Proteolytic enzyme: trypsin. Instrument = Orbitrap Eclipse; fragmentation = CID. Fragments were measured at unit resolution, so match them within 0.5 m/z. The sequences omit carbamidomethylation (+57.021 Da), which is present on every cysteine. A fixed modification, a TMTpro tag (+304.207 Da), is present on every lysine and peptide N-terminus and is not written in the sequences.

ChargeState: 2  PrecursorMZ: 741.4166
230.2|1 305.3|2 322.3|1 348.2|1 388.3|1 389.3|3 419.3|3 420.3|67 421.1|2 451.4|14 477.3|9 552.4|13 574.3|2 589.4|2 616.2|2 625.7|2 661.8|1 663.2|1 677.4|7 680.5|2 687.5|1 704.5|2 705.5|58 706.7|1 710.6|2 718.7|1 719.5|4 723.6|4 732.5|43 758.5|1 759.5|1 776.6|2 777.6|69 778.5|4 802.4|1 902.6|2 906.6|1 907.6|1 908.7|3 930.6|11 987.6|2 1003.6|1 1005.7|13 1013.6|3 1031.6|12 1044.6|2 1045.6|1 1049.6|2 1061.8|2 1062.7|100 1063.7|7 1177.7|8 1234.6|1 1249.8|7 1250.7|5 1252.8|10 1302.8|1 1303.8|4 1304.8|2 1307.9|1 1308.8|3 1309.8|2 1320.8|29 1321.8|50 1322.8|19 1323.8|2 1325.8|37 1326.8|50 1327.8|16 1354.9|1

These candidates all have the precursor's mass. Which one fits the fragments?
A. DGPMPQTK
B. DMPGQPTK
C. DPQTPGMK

The answer is A, DGPMPQTK. In terms of matched b and y ions, the counts are 15 for A, 9 for B and 5 for C.

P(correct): 99%
Ion assignments:
y1 451.4
y2 552.4
y3 680.5
y4 777.6
y4++ 389.3
y5 908.7
y6 1005.7
y7 1062.7
b1 420.3
b2 477.3
b4 705.5
b6 930.6
b7 1031.6
y6-H2O 987.6
b7-H2O 1013.6
a4 677.4
precursor-H2O++ 732.5
y4 isotope 778.5
y7 isotope 1063.7